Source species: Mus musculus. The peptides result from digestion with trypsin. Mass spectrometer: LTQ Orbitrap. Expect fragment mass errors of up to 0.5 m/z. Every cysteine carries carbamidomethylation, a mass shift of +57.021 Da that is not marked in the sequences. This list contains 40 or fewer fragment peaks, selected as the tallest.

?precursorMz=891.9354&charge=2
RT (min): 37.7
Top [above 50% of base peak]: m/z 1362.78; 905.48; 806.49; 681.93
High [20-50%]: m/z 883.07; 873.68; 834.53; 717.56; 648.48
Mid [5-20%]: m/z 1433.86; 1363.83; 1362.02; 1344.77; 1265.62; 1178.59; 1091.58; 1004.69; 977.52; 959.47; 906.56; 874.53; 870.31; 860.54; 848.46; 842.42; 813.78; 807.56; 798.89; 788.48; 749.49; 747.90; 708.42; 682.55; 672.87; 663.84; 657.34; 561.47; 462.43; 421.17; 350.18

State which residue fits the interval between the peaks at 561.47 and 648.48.
Gap 87.01: serine (S), residue mass 87.03.

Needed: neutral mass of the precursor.
That works out to 1781.856 Da: (m/z − 1.00728) × 2.

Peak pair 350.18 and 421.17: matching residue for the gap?
Gap 70.99: alanine (A), residue mass 71.04.

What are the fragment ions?
mz,ion
350.18,b3+
421.17,b4+
462.43,y4+
561.47,y5+
648.48,y6+
672.87,y14-H2O++
681.93,y14++
708.42,y15-H2O++
717.56,y15++
749.49,y7+
788.48,y8-H2O+
798.89,y16++
806.49,y8+
807.56,y8+ iso1
834.53,y17++
860.54,b9-H2O+
883.07,p-H2O++
905.48,y9+
906.56,y9+ iso1
959.47,b10-H2O+
977.52,b10+
1004.69,y10+
1091.58,y11+
1178.59,y12+
1265.62,y13+
1344.77,y14-H2O+
1362.78,y14+
1363.83,y14+ iso1
1433.86,y15+

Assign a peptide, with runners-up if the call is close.
DAYAPSSSVVGTSVGSHR(+6.02)
Confidence: very high, 99%

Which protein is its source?
RNA-binding protein 15 (Rbm15, Q0VBL3), residues 263 to 280.